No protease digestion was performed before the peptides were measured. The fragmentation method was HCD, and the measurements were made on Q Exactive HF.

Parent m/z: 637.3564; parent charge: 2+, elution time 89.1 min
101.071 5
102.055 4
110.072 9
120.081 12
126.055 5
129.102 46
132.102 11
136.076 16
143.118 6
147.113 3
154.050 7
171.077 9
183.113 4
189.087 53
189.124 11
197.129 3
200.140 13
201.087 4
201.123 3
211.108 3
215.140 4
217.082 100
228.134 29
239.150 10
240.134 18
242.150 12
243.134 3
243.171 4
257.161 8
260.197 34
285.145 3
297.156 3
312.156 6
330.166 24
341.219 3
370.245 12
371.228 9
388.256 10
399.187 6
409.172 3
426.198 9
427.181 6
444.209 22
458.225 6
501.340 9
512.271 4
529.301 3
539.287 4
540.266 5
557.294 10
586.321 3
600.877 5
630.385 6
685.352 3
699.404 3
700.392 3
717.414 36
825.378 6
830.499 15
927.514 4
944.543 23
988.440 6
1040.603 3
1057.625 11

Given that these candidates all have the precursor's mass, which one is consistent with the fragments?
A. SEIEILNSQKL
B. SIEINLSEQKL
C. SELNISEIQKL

The answer is SELNISEIQKL, option C. Count of matched b and y ions: 7 for A, 8 for B and 13 for C.

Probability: 99%
Fragment annotation: 101.071 [Q immonium], 102.055 [E immonium], 132.102 [y1], 183.113 [int(IS-18)], 189.087 [a2], 200.140 [int(LN-28)], 201.123 [int(IS)], 215.140 [int(EL-28)], 217.082 [b2], 228.134 [int(LN)], 242.150 [int(IQ)], 243.134 [int(EL)], 243.171 [y2-17], 257.161 [int(QK)], 260.197 [y2], 312.156 [b3-18], 330.166 [b3], 341.219 [int(LNI)], 370.245 [y3-18], 371.228 [y3-17], 388.256 [y3], 426.198 [b4-18], 427.181 [b4-17], 444.209 [b4], 458.225 [int(SEIQ)], 501.340 [y4], 529.301 [a5], 539.287 [b5-18], 540.266 [b5-17], 557.294 [b5], 630.385 [y5], 699.404 [y6-18], 700.392 [y6-17], 717.414 [y6], 830.499 [y7], 927.514 [y8-17], 944.543 [y8], 1040.603 [y9-17], 1057.625 [y9]